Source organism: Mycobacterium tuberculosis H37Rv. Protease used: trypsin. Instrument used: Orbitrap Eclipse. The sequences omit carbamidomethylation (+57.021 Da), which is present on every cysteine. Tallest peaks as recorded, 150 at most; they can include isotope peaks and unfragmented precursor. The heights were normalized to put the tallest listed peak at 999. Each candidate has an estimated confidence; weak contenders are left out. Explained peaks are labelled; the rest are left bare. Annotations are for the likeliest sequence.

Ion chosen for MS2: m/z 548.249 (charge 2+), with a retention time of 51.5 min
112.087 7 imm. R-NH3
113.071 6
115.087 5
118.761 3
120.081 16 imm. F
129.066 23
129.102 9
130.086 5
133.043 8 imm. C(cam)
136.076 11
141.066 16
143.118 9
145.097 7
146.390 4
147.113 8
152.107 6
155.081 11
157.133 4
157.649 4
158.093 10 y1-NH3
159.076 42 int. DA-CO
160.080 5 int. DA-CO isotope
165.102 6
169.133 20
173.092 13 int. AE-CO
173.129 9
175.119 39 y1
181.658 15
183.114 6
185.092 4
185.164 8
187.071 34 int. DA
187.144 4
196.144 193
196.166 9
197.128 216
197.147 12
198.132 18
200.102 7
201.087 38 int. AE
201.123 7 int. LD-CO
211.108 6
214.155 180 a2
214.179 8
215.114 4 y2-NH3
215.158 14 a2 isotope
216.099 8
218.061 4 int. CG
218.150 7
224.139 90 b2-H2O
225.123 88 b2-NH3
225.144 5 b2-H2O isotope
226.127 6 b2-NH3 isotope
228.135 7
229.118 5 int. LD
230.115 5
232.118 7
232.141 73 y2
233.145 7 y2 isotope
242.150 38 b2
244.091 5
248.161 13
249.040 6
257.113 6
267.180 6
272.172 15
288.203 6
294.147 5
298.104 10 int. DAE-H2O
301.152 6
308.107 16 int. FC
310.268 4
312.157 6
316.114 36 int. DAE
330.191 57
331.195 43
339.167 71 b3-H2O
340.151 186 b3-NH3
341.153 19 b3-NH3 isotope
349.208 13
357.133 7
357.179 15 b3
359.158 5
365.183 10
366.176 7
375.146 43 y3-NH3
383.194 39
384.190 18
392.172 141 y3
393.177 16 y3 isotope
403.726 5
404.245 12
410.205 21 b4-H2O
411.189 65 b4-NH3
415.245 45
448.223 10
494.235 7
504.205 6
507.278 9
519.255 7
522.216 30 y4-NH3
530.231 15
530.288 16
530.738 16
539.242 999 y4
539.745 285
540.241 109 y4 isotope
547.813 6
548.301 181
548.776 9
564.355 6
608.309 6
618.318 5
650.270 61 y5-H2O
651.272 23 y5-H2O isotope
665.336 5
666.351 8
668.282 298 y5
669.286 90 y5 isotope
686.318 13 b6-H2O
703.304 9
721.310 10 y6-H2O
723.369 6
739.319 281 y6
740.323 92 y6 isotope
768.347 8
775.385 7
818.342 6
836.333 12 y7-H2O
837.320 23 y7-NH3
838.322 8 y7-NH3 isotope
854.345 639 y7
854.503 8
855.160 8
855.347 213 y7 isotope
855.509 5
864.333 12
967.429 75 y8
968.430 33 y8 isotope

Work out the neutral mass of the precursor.
1094.483 Da, the result of (m/z minus 1.00728) times 2.

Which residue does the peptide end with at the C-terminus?
That is arginine (R).

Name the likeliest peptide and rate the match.
QLDAEFCGR
Assignment confidence: 99%

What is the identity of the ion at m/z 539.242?
At m/z 539.242 the ion is y4, which denotes the last 4 residues (FCGR), charge 1+.

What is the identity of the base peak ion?
The signal at m/z 539.242 corresponds to y4, namely the last 4 residues (FCGR), charge 1+.